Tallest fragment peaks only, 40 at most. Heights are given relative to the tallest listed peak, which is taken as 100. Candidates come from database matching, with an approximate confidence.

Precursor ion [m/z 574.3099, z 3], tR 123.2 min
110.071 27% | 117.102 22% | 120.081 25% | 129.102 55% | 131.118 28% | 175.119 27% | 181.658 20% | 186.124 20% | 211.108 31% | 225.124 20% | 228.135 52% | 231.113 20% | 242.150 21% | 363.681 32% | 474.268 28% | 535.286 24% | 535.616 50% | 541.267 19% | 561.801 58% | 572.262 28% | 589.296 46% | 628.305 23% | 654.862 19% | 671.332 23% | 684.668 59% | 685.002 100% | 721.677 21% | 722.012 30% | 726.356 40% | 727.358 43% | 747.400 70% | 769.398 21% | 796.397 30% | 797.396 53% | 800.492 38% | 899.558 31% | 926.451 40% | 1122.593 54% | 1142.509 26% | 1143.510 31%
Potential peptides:
1. VQWGKPVGQHEAVASK	toss-up, 60%
Measured neutral mass: 1719.908 Da
Fragment matches:
- imm H, 110.071
- y1-H2O, 129.102
- b2-NH3, 211.108
- b2, 228.135
- AVA internal, 242.150
- y11++, 561.801
- y14++, 747.400
- y11, 1122.593

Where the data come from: Sample organism: Mycobacterium tuberculosis H37Rv. Digested with trypsin. The mass spectrometer was Orbitrap Eclipse.